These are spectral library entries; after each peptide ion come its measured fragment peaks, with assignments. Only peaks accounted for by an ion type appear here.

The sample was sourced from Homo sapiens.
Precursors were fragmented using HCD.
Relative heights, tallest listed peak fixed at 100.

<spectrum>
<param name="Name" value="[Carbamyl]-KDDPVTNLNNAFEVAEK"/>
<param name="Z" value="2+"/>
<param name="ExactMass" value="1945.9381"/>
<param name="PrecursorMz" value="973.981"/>
<ions>
  <Peak m_z="1545.797" int="49" ann="y14+"/>
  <Peak m_z="1349.674" int="100" ann="y12+"/>
  <Peak m_z="1248.625" int="60" ann="y11+"/>
  <Peak m_z="1134.586" int="42" ann="y10+"/>
  <Peak m_z="1021.497" int="66" ann="y9+"/>
  <Peak m_z="965.461" int="25" ann="prec-NH3++"/>
  <Peak m_z="909.443" int="14" ann="b8-NH3+"/>
  <Peak m_z="907.450" int="26" ann="y8+"/>
  <Peak m_z="793.407" int="20" ann="y7+"/>
  <Peak m_z="773.399" int="55" ann="y14++"/>
  <Peak m_z="722.371" int="22" ann="y6+"/>
  <Peak m_z="598.286" int="24" ann="b5+"/>
  <Peak m_z="581.256" int="22" ann="b5-NH3+"/>
  <Peak m_z="575.306" int="23" ann="y5+"/>
  <Peak m_z="482.189" int="21" ann="b4-NH3+"/>
  <Peak m_z="446.260" int="31" ann="y4+"/>
  <Peak m_z="402.162" int="44" ann="b3+"/>
  <Peak m_z="385.135" int="47" ann="b3-NH3+"/>
  <Peak m_z="347.193" int="61" ann="y3+"/>
  <Peak m_z="287.136" int="13" ann="b2+"/>
  <Peak m_z="276.157" int="17" ann="y2+"/>
  <Peak m_z="270.109" int="23" ann="b2-NH3+"/>
  <Peak m_z="201.123" int="13" ann="int VT"/>
  <Peak m_z="197.129" int="13" ann="int PV"/>
  <Peak m_z="169.134" int="23" ann="int PV-CO"/>
  <Peak m_z="147.113" int="25" ann="y1+"/>
  <Peak m_z="144.113" int="13" ann="a1+"/>
</ions>
</spectrum>
Confidence in the match: 99%